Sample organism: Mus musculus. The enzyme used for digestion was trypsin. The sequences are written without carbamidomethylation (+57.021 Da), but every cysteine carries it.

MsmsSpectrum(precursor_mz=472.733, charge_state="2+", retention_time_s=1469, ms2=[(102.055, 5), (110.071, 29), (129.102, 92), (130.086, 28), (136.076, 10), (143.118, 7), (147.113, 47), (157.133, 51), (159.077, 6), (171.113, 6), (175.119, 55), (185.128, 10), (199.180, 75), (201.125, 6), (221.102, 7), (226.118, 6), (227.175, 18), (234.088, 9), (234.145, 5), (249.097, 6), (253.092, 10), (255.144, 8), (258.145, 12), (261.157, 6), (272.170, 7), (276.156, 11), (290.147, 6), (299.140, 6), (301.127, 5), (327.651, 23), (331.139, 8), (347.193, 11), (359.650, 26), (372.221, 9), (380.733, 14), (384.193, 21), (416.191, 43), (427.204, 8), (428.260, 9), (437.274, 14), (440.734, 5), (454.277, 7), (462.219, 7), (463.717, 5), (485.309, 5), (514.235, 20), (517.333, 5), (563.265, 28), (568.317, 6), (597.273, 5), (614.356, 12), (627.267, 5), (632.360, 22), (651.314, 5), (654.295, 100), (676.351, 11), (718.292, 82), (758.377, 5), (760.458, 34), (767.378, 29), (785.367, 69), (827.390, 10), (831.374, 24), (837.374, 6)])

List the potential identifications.
ILGM[Oxidation]SHDR
Conf.: confident, 99%

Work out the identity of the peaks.
175.12,y1
290.15,y2
427.20,y3
514.24,y4
331.14,y5++
718.29,y6
359.65,y6++
831.37,y7
416.19,y7++
227.18,b2
597.27,y5-CH4SO
299.14,y5-CH4SO++
654.30,y6-CH4SO
327.65,y6-CH4SO++
767.38,y7-CH4SO
384.19,y7-CH4SO++
199.18,a2
440.73,prec-CH4SO++
110.07,immonium H

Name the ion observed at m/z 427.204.
m/z 427.204 = y3; the last 3 residues (HDR), charge 1+.

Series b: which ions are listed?
b2.

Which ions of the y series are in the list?
y1, y2, y3, y4, y5, y6 and y7.

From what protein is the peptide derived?
Transmembrane emp24 domain-containing protein 6 (Tmed6, Q9CQG0), residues 75 to 82.